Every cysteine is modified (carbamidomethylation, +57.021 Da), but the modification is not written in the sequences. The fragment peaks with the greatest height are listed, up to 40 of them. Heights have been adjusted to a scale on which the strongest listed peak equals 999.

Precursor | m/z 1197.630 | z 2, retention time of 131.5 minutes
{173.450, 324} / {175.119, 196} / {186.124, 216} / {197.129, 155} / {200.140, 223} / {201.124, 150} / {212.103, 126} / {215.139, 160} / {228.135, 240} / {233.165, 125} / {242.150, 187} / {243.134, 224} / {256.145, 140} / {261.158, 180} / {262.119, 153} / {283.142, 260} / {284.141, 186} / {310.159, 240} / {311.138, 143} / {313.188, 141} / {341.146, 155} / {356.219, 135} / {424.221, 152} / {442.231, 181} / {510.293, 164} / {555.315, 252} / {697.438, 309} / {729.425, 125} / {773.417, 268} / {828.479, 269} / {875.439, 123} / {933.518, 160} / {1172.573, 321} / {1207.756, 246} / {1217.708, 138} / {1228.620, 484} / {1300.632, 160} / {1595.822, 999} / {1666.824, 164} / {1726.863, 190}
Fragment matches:
y1 +R	175.119
y7	875.439
y10 +PAE	1172.573
y11 +Q	1300.632
y14 +PVV	1595.822
y15 +M	1726.863
b4	313.188
b5 +E	442.231
b6 +L	555.315
b5-H2O	424.221
int. GAL	242.150
int. LEL	356.219
First choice: AGALELLMPVVQPAELWQESGR
ID confidence: 90%
Modified residues: none
Formula: C107H172N28O32S
Monoisotopic mass: 2393.2413 Da
Protein: Proline--tRNA ligase (proS, Q8RIE2)
Location: 64-85
Measured neutral mass: 2393.245 Da
Order not shown by the fragments: A1-L4, P9-V11, P13-E15, L16-G21

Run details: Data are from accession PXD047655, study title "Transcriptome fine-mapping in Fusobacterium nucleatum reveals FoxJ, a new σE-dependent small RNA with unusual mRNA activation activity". This sample is of Fusobacterium nucleatum subsp. nucleatum ATCC 23726 origin. Sample conditions: strain: ATCC 23726; material: cells; genome: NZ_CP028109.1. Proteins were digested with trypsin. Acquisition: HCD on Orbitrap Fusion.